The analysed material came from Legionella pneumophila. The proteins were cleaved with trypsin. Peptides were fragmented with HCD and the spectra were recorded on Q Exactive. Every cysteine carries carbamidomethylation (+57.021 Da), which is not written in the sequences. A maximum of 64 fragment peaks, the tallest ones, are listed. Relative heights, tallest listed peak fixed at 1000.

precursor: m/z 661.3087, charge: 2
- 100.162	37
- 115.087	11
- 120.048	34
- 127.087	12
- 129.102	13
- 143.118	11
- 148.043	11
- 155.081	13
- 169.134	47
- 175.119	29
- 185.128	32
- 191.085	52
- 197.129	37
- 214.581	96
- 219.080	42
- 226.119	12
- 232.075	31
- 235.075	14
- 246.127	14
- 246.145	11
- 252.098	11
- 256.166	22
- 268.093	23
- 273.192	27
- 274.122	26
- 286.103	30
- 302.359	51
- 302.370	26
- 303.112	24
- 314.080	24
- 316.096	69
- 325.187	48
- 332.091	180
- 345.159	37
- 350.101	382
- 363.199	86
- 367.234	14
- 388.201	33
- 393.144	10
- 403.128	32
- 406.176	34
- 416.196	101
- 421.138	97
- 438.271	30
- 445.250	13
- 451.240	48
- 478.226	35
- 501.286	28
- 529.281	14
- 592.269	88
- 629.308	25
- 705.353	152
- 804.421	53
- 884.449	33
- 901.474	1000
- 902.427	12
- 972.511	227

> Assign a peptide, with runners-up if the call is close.
DSM(ox)APVLNDSTR [high]

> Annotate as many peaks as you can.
{"169.134": "PV-CO internal", "175.119": "y1", "191.085": "M(ox)A-CO internal", "197.129": "PV internal", "219.080": "M(ox)A internal", "235.075": "SM(ox) internal", "286.103": "b3-CH4SO", "332.091": "b3-H2O", "350.101": "b3", "363.199": "y3", "393.144": "a4", "403.128": "b4-H2O", "421.138": "b4", "451.240": "y8 2+", "478.226": "y4", "592.269": "y5", "629.308": "prec-CH4SO 2+", "705.353": "y6", "804.421": "y7", "884.449": "y8-NH3", "901.474": "y8", "972.511": "y9"}

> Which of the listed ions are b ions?
b3 and b4.

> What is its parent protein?
CDP-Glycerol:Poly(Glycerophosphate) glycerophosphotransferase (Q9RDZ2), residues 307 to 318 (shared; other genes: 1).

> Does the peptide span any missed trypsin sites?
No missed cleavages.

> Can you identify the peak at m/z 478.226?
The ion at m/z 478.226 is y4, corresponding to the last 4 residues (DSTR), charge 1+.